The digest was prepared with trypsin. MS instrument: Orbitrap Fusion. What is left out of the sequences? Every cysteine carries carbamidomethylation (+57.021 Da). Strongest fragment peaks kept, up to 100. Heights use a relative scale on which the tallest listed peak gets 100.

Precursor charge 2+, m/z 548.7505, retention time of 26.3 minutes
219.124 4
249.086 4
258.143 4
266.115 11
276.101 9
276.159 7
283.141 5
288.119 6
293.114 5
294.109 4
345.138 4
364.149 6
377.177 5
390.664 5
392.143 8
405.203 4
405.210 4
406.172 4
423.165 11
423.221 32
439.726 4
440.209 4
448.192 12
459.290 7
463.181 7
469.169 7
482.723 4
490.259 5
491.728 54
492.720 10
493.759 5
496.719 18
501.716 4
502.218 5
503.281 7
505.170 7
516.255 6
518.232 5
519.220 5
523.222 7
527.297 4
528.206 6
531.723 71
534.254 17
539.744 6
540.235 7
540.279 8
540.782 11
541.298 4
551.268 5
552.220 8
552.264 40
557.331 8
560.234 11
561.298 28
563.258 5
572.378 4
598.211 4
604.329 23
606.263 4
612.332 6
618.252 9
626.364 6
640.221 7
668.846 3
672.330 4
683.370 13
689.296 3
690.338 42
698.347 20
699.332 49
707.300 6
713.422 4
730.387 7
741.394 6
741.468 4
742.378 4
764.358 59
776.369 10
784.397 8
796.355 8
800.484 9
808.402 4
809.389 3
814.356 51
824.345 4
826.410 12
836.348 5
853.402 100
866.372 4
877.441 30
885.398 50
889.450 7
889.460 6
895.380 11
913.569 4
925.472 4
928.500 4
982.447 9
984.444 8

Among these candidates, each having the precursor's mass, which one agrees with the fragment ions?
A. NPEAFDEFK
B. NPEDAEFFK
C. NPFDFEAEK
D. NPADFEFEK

Answer: D (NPADFEFEK). Matched fragment ions of the b and y series: 4 for A, 3 for B, 4 for C and 8 for D.

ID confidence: confident, 99%
Fragment annotation: y3 at 423.221; y4 at 552.264; y5 at 699.332; y6 at 814.356; y7 at 885.398; y8 at 982.447; y8 2+ at 491.728; b3 at 283.141; y2-H2O at 258.143; y3-H2O at 405.210; y4-H2O at 534.254; y6-H2O at 796.355; y8-H2O 2+ at 482.723; b3-NH3 at 266.115; b5-NH3 at 528.206; p-H2O 2+ at 539.744; p-NH3 2+ at 540.235; internal-DFE at 392.143; internal-ADFE at 463.181; internal-PADFE at 560.234; internal-PADFEF at 707.300
Probably co-isolated: LMYEALDSR, 2+, precursor 549.27. Ions: y3 at 377.177; y4 at 490.259; y5 at 561.298; y6 at 690.338; y7 at 853.402; y8 at 984.444